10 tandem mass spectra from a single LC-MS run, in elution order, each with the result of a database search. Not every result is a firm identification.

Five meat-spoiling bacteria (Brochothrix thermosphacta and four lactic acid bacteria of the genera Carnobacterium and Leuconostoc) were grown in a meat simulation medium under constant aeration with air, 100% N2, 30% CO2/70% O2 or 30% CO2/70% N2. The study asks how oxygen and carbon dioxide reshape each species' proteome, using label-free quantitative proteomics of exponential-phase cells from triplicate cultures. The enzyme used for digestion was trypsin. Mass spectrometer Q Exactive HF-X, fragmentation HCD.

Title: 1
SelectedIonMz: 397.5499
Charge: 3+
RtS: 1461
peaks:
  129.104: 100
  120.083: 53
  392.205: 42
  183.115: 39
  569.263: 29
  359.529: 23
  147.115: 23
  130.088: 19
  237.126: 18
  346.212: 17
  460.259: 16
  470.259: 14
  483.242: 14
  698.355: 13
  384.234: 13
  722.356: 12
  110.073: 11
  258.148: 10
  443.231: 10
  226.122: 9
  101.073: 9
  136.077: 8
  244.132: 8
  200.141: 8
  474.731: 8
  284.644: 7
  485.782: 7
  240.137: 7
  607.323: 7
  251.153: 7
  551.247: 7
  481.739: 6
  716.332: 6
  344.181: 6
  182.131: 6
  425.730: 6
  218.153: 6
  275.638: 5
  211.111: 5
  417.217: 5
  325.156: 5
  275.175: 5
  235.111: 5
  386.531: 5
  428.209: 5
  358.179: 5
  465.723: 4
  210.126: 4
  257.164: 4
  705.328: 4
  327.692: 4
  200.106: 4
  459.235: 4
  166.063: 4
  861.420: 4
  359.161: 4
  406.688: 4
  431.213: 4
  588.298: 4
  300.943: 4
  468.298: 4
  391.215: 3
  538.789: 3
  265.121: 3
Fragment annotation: {"110.073": "Imm-H", "129.104": "y1-18", "130.088": "y1-17", "136.077": "Imm-Y", "147.115": "y1", "200.141": "y2-18", "218.153": "y2", "391.215": "precursor-18^3", "431.213": "y7^2", "468.298": "y4", "481.739": "y8^2", "698.355": "y6", "861.420": "y7"}
Proposed peptide: VKTYDDHIAK with an M+1 precursor
Reliability: strong

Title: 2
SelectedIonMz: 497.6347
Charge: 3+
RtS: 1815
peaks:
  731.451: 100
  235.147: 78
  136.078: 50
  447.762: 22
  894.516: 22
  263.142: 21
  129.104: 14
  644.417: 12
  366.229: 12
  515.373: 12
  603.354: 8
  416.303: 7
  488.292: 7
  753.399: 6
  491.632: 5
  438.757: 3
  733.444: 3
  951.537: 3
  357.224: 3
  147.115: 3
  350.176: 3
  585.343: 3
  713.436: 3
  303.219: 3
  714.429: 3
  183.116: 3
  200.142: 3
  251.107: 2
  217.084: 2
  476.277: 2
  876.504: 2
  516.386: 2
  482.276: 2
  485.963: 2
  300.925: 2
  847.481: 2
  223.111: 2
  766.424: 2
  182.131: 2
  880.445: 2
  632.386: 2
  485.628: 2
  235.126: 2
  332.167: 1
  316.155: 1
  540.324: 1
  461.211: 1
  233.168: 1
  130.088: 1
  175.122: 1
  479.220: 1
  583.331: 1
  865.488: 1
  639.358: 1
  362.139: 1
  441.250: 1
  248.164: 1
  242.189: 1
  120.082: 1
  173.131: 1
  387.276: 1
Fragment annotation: {"129.104": "y1-18", "130.088": "y1-17", "147.115": "y1", "200.142": "a2", "248.164": "y2", "476.277": "y9^2", "482.276": "y4", "491.632": "precursor-18^3", "540.324": "y10^2", "583.331": "y5", "632.386": "y12^2", "951.537": "y9"}
Proposed peptide: QVLAKPGTITPHTK
Reliability: weak
Alternatives: QVLAKGPTITPHTK - very weak
The peaks leave doubt about the order of one residue pair.

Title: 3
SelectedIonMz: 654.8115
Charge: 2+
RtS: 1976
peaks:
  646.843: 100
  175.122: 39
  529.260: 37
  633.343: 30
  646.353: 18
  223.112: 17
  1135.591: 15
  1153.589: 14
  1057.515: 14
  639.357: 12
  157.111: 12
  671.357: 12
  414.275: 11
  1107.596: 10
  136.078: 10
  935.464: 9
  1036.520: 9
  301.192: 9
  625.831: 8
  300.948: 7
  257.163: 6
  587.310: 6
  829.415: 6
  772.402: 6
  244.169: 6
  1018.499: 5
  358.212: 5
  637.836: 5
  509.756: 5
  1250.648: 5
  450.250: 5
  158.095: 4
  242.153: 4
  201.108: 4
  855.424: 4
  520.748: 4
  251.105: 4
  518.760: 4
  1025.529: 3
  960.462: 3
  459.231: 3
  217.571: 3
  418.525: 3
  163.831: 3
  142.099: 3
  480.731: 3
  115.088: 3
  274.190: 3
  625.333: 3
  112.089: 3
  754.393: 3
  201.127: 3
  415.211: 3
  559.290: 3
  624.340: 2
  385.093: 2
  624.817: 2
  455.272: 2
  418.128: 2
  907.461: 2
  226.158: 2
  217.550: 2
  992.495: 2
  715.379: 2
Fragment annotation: {"112.089": "Imm-R-17", "136.078": "Imm-Y", "157.111": "y1-18", "158.095": "y1-17", "175.122": "y1", "223.112": "a2", "251.105": "b2", "415.211": "y7^2", "450.250": "y4", "480.731": "y8^2", "520.748": "y9-17^2", "529.260": "y9^2", "587.310": "y5", "715.379": "y6", "829.415": "y7", "960.462": "y8", "1057.515": "y9"}
Proposed peptide: SYPMNQHGFAR with an M+1 precursor
Reliability: very strong

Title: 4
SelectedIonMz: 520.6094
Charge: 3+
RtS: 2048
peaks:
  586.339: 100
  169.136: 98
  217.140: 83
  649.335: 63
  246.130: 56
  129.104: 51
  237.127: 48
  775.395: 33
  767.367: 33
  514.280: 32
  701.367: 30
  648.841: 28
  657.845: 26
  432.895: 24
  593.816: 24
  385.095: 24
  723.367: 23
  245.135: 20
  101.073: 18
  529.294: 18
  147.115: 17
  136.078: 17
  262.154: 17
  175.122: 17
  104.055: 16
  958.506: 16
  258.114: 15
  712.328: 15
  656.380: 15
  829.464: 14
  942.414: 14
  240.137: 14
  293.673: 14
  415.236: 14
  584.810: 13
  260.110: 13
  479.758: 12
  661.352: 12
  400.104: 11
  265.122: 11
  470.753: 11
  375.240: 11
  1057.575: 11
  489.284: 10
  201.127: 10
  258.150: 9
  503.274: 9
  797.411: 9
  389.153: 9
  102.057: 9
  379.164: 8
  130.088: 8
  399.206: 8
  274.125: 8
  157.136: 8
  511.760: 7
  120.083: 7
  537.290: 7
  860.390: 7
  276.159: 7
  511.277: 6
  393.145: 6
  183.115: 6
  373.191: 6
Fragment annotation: {"101.073": "Imm-Q", "102.057": "Imm-E", "104.055": "Imm-M", "175.122": "y1", "183.115": "IS-18 internal", "201.127": "IS internal", "217.140": "a2", "240.137": "EK-18 internal", "245.135": "b2", "258.114": "QE internal", "258.150": "EK internal", "260.110": "MQ internal", "262.154": "y2", "293.673": "y5^2", "375.240": "y3", "389.153": "MQE internal", "415.236": "y7^2", "470.753": "y8-18^2", "479.758": "y8^2", "489.284": "y4", "529.294": "y9^2", "584.810": "y10-18^2", "586.339": "y5", "593.816": "y10^2", "648.841": "y11-18^2", "649.335": "b11^2", "657.845": "y11^2", "701.367": "y6", "723.367": "y12^2", "829.464": "y7", "958.506": "y8", "1057.575": "y9"}
Proposed peptide: LMQEVEKDPNISR with an M+1 precursor
Reliability: very strong

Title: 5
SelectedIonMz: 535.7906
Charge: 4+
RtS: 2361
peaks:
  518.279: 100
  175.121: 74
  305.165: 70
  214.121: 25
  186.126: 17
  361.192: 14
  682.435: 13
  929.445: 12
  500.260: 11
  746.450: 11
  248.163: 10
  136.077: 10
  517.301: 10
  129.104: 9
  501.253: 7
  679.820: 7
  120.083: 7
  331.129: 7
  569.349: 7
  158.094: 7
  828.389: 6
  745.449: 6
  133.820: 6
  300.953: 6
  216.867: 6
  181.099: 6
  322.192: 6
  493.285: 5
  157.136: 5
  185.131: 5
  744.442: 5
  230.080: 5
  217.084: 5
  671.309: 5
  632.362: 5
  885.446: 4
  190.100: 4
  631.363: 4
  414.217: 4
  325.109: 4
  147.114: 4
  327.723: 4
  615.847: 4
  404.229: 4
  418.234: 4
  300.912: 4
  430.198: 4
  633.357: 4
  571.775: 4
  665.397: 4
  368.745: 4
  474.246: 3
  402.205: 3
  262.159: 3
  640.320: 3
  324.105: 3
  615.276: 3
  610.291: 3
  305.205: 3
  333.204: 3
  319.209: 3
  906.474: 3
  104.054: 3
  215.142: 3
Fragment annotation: {"129.104": "y1-18", "147.114": "y1", "248.163": "y2", "333.204": "b6-17^2", "500.260": "y4", "569.349": "b5", "571.775": "y10^2", "615.276": "y5", "665.397": "b6-17", "671.309": "y12-17^2", "679.820": "y12^2", "682.435": "b6", "828.389": "y7", "929.445": "y8"}
Proposed peptide: LKNVNLVTDNVTNVDHDTK with an M+1 precursor
Reliability: strong

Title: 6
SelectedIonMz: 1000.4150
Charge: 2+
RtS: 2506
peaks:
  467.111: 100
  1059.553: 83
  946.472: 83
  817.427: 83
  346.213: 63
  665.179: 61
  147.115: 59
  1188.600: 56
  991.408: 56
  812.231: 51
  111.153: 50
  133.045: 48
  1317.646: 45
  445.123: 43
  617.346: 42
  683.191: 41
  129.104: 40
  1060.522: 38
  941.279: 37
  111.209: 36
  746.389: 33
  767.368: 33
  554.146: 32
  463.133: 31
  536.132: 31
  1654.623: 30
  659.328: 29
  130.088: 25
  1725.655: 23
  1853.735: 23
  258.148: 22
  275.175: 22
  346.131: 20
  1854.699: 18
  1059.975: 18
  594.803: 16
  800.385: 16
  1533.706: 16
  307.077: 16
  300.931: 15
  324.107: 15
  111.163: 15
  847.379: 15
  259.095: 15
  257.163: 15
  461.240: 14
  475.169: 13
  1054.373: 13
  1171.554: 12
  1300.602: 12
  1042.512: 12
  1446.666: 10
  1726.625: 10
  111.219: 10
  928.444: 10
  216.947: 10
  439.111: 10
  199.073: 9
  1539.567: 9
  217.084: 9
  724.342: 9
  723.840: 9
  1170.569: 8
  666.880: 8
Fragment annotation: {"129.104": "y1-18", "130.088": "y1-17", "133.045": "Imm-C(cam)", "147.115": "y1", "199.073": "SE-18 internal", "217.084": "SE internal", "257.163": "y2-18", "258.148": "y2-17", "259.095": "EE internal", "275.175": "y2", "307.077": "b2", "324.107": "YC(cam) internal", "346.131": "SEE internal", "346.213": "y3", "439.111": "a3", "461.240": "y4", "467.111": "b3", "475.169": "SEEE internal", "536.132": "b4-18", "554.146": "b4", "594.803": "y10^2", "617.346": "y5", "659.328": "y11^2", "665.179": "b5-18", "683.191": "b5", "723.840": "y12^2", "724.342": "y12^2+i", "746.389": "y6", "767.368": "y13^2", "812.231": "b6", "817.427": "y7", "847.379": "y14^2", "941.279": "b7", "946.472": "y8", "991.408": "precursor-18^2", "1054.373": "b8", "1059.553": "y9", "1188.600": "y10", "1300.602": "y11-17", "1317.646": "y11", "1533.706": "y13", "1654.623": "b13", "1725.655": "b14", "1853.735": "b15"}
Proposed peptide: C(pyrocam)YC(cam)SEEELEAERDAQK
Reliability: moderate

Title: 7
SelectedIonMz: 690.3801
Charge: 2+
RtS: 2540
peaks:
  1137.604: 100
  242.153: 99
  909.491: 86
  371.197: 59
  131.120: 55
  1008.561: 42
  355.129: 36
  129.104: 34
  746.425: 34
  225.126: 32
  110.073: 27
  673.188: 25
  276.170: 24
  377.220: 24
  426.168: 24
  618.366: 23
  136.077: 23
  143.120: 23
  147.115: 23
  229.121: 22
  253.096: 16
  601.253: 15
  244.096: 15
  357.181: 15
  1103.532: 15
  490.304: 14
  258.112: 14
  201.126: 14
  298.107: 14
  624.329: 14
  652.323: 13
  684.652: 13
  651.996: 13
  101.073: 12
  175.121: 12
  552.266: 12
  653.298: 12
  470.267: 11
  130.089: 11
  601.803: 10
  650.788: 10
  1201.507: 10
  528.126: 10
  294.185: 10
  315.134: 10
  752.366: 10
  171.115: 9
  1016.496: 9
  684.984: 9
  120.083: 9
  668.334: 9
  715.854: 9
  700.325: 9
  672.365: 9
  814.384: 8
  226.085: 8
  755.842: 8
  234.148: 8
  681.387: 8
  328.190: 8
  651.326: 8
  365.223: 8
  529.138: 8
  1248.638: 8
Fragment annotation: {"101.073": "Imm-Q", "136.077": "Imm-Y", "175.121": "y1", "201.126": "EV-28 internal", "225.126": "b2-17", "229.121": "EV internal", "242.153": "b2", "258.112": "QE internal", "276.170": "y2", "357.181": "QEV internal", "371.197": "b3", "377.220": "y3", "470.267": "b4", "490.304": "y4", "618.366": "y5", "624.329": "y10-18^2", "746.425": "y6", "909.491": "y7", "1008.561": "y8", "1137.604": "y9", "1248.638": "y10-17"}
Proposed peptide: LQEVYQQLTTR with an M+1 precursor
Reliability: very strong

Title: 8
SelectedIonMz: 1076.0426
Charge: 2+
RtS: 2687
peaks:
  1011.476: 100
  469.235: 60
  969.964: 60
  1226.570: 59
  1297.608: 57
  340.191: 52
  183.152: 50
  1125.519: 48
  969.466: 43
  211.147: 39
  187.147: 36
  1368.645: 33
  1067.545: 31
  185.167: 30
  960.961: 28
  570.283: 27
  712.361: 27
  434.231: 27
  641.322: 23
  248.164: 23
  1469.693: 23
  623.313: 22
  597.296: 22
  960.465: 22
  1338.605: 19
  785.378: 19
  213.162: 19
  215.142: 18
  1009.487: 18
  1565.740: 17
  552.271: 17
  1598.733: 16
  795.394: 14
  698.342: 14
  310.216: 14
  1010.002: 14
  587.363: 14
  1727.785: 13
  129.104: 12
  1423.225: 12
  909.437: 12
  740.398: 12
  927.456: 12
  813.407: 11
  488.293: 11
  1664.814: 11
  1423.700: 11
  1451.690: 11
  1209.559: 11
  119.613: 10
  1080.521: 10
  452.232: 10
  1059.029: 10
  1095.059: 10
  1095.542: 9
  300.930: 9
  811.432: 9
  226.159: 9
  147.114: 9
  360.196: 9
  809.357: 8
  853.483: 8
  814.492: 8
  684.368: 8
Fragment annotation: {"129.104": "y1-18", "147.114": "y1", "183.152": "IP-28 internal", "185.167": "a2", "211.147": "IP internal", "213.162": "b2", "248.164": "y2", "310.216": "b3", "340.191": "PIE internal", "434.231": "y4", "469.235": "PIEE internal", "570.283": "PIEET internal", "597.296": "y5", "641.322": "PIEETA internal", "698.342": "y6", "785.378": "y7", "853.483": "b8", "960.465": "y18-18^2", "960.961": "y18-18^2+i", "969.466": "y18^2", "969.964": "y18^2+i", "1011.476": "y9", "1125.519": "y10", "1226.570": "y11", "1297.608": "y12", "1368.645": "y13", "1451.690": "y14-18", "1469.693": "y14", "1598.733": "y15", "1727.785": "y16"}
Proposed peptide: VIPIEETAATNPESTYGETK with an M+1 precursor
Reliability: very strong

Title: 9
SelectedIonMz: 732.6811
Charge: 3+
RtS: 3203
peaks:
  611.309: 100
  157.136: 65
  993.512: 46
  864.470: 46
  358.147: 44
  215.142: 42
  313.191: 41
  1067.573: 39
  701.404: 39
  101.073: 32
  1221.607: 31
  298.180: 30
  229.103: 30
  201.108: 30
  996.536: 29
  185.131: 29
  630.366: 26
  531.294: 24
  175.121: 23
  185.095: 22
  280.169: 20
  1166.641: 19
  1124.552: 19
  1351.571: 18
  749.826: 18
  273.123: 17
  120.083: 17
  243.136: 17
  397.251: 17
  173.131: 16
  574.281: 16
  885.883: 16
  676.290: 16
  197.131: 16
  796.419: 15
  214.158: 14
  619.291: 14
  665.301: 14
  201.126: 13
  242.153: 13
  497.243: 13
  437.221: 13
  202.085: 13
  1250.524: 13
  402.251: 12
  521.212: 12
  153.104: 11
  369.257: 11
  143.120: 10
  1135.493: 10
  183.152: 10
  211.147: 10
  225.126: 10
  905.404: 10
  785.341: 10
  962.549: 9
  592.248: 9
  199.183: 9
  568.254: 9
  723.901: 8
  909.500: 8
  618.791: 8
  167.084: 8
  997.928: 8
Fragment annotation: {"101.073": "Imm-Q", "120.083": "Imm-F", "157.136": "a2", "175.121": "y1", "185.131": "b2", "273.123": "y2-17", "313.191": "b3", "437.221": "y3", "568.254": "y8^2", "574.281": "y4", "676.290": "y10^2", "749.826": "y11^2", "785.341": "y12^2", "885.883": "y14^2", "905.404": "y6", "1135.493": "y8", "1250.524": "y9", "1351.571": "y10"}
Proposed peptide: AIQLSNAFTDTEW(ox)EHFDR
Reliability: moderate

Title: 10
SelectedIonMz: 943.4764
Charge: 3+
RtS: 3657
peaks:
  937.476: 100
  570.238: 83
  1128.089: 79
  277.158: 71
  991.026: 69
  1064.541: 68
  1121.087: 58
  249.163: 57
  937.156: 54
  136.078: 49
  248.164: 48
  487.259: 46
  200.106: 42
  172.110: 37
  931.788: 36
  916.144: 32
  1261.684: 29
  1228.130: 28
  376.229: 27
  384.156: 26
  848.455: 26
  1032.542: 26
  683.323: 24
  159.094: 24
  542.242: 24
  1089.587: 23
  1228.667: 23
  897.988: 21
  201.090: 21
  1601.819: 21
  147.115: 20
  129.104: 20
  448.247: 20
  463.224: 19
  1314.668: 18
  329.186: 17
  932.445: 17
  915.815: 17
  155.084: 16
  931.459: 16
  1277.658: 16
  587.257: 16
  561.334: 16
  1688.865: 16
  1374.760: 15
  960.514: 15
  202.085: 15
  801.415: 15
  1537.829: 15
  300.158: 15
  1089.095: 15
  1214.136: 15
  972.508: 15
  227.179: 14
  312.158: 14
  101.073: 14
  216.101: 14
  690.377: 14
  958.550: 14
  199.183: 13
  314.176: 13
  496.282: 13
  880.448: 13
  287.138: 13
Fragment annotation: {"101.073": "a1", "129.104": "y1-18", "136.078": "Imm-Y", "147.115": "y1", "159.094": "Imm-W", "172.110": "a2", "200.106": "b2", "201.090": "AE internal", "202.085": "SN internal", "248.164": "y2", "249.163": "YL-28 internal", "277.158": "YL internal", "287.138": "b3", "314.176": "ELA internal", "384.156": "b4-17", "448.247": "y4", "561.334": "y5", "570.238": "b5-17", "587.257": "b5", "683.323": "b6-17", "690.377": "y6", "848.455": "y15^2", "897.988": "y16^2", "937.476": "precursor-17^3", "991.026": "y18^2", "1032.542": "y19-64^2", "1064.541": "y19^2", "1121.087": "y20^2", "1214.136": "y21^2", "1261.684": "y11", "1314.668": "y23^2", "1374.760": "y12", "1537.829": "y13"}
Proposed peptide: QASNWLM(ox)GEVSAYLNSEKLELAETK with an M+1 precursor
Reliability: strong
Alternatives: Q(deam)ASNWLM(ox)GEVSAYLNSEKLELAETK - very weak; QASN(deam)WLM(ox)GEVSAYLNSEKLELAETK - very weak
Either deamidation, or the instrument picked a heavier isotope.